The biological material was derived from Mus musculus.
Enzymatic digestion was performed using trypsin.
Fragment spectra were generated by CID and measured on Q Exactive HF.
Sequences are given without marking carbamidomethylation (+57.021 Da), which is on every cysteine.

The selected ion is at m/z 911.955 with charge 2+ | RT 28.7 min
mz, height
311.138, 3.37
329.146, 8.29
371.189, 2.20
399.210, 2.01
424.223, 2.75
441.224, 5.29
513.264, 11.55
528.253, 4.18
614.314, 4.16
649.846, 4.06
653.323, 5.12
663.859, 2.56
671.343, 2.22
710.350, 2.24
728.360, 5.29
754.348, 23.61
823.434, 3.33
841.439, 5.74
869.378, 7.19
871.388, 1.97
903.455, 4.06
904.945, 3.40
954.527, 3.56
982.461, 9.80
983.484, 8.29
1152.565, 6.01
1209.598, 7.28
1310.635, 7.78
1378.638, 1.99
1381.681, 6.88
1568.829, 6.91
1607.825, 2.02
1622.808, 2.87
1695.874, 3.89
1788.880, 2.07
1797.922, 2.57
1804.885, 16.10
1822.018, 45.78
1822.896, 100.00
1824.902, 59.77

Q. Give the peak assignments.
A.
  399.210 y3
  528.253 y4
  754.348 y6
  869.378 y7
  982.461 y8
  1152.565 y10
  1209.598 y11
  1310.635 y12
  1381.681 y13
  1622.808 y15
  329.146 b3
  513.264 b5
  614.314 b6
  671.343 b7
  728.360 b8
  841.439 b9
  954.527 b10
  311.138 b3-H2O
  424.223 b4-H2O
  653.323 b7-H2O
  710.350 b8-H2O
  823.434 b9-H2O
  1822.896 prec

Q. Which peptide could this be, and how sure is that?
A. EAQIATGGIIDPEESHR
Confidence: 99%

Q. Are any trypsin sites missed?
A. No missed sites.

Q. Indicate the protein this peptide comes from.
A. Plectin (Plec, Q9QXS1), residues 4188 to 4204.